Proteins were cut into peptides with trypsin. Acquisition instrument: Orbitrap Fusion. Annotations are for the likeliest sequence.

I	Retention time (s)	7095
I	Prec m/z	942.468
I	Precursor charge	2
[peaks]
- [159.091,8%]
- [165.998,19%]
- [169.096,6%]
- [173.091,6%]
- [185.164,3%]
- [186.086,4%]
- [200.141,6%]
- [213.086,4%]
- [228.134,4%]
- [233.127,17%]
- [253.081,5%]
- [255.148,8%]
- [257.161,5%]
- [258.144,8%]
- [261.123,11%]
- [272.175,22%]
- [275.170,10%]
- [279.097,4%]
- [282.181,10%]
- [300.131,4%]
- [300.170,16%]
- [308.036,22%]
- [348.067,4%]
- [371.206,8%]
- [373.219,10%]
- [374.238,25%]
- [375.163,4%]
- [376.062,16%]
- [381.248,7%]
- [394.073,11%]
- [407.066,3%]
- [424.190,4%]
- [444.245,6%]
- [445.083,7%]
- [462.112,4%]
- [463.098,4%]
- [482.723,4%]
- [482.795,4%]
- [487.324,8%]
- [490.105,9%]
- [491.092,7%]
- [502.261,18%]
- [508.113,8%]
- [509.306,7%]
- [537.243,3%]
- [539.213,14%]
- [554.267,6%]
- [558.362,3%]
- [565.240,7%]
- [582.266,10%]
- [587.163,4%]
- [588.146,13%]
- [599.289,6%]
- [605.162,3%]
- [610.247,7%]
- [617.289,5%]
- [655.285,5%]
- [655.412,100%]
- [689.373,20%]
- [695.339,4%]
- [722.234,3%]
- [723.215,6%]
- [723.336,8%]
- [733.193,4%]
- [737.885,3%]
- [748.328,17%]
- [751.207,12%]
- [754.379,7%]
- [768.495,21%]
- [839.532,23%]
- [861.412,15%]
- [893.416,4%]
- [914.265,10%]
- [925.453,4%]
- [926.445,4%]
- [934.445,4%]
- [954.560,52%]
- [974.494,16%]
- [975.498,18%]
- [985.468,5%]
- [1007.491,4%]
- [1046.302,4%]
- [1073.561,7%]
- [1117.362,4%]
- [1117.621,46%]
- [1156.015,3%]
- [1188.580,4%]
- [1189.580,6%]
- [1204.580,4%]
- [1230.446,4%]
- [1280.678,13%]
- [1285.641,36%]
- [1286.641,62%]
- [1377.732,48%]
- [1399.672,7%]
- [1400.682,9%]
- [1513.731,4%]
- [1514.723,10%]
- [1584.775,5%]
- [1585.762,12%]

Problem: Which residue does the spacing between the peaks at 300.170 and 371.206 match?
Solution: The gap is 71.036, which matches alanine (A), residue mass 71.037.

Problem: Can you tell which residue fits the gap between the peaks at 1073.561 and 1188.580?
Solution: Difference 115.019, in line with aspartate (D) (residue mass 115.027).

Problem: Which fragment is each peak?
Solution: 159.091 is Imm-W, 272.175 is a2, 300.170 is b2, 371.206 is b3, 373.219 is y3, 502.261 is y4, 582.266 is b5-NH3, 599.289 is b5, 617.289 is y5, 748.328 is y6, 861.412 is y7, 893.416 is b8-NH3, 974.494 is y8, 975.498 is y8 isotope, 1073.561 is y9, 1188.580 is y10, 1285.641 is y11, 1399.672 is y12, 1400.682 is y12 isotope, 1513.731 is y13, 1584.775 is y14

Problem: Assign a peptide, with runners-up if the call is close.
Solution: {"WLANNPDVLIMDEPTR": 0.95}

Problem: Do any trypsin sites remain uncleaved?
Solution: None present.

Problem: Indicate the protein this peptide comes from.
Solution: Ribose/galactose/methyl galactoside import ATP-binding protein (CLOSTASPAR_03033, C0D196, [Clostridium] asparagiforme), residues 348 to 363.

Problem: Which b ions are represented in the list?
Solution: b2, b3 and b5.

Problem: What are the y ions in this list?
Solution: y3, y4, y5, y6, y7, y8, y9, y10, y11, y12, y13 and y14.